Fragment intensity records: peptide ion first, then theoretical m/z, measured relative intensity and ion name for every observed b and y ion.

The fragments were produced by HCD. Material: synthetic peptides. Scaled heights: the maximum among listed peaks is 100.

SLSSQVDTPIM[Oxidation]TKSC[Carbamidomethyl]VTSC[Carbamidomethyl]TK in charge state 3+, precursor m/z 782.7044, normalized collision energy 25
(201.123, 33) <b2>
(288.155, 12) <b3>
(503.246, 12) <b5>
(602.314, 12) <b6>
(659.794, 6) <y11 2+>
(716.336, 18) <y12 2+>
(717.341, 6) <b7>
(764.862, 48) <y13 2+>
(815.386, 27) <y14 2+>
(872.899, 100) <y15 2+>
(922.434, 91) <y16 2+>
(986.463, 24) <y17 2+>
(1029.979, 36) <y18 2+>
(1073.495, 79) <y19 2+>

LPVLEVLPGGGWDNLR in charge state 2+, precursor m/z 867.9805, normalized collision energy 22
(175.119, 2) <y1>
(211.144, 4) <b2>
(310.213, 11) <b3>
(402.246, 2) <y3>
(423.297, 8) <b4>
(517.273, 1) <y4>
(552.339, 16) <b5>
(651.408, 47) <b6>
(713.378, 2) <y13 2+>
(760.374, 2) <y6>
(764.492, 62) <b7>
(811.438, 7) <y15 2+>
(817.395, 2) <y7>
(861.544, 2) <b8>
(874.417, 5) <y8>
(918.566, 1) <b9>
(971.469, 100) <y9>
(1084.553, 19) <y10>
(1183.622, 9) <y11>
(1312.664, 6) <y12>
(1425.749, 4) <y13>
(1524.817, 1) <y14>

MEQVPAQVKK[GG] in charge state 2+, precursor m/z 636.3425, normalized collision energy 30
(261.090, 9) <b2>
(261.156, 3) <y1>
(389.149, 54) <b3>
(389.251, 10) <y2>
(392.737, 7) <y6 2+>
(488.217, 10) <b4>
(488.319, 5) <y3>
(616.378, 2) <y4>
(687.415, 3) <y5>
(784.468, 100) <y6>
(883.536, 10) <y7>
(1011.595, 3) <y8>

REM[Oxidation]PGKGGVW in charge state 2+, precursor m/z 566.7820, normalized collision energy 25
(205.097, 26) <y1>
(286.151, 6) <b2>
(304.166, 8) <y2>
(361.187, 2) <y3>
(386.692, 3) <b7 2+>
(415.203, 8) <b8 2+>
(418.208, 6) <y4>
(433.186, 46) <b3>
(464.737, 100) <b9 2+>
(587.261, 13) <b5>
(700.378, 10) <y7>
(715.356, 23) <b6>
(772.377, 7) <b7>
(829.398, 10) <b8>
(847.413, 2) <y8>
(928.467, 16) <b9>

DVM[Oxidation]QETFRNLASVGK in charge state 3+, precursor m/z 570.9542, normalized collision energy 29
(147.113, 9) <y1>
(204.134, 14) <y2>
(215.103, 17) <b2>
(303.203, 4) <y3>
(362.138, 8) <b3>
(390.235, 6) <y4>
(422.754, 3) <y8 2+>
(461.272, 5) <y5>
(496.288, 5) <y9 2+>
(546.812, 16) <y10 2+>
(569.253, 1) <b9 2+>
(611.333, 23) <y11 2+>
(675.362, 54) <y12 2+>
(688.399, 1) <y7>
(748.880, 100) <y13 2+>
(798.414, 2) <y14 2+>
(1092.616, 1) <y10>

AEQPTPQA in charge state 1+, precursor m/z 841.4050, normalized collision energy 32
(201.087, 9) <b2>
(218.114, 9) <y2>
(315.166, 100) <y3>
(329.146, 19) <b3>
(416.214, 6) <y4>
(426.198, 4) <b4>
(513.267, 23) <y5>
(641.325, 4) <y6>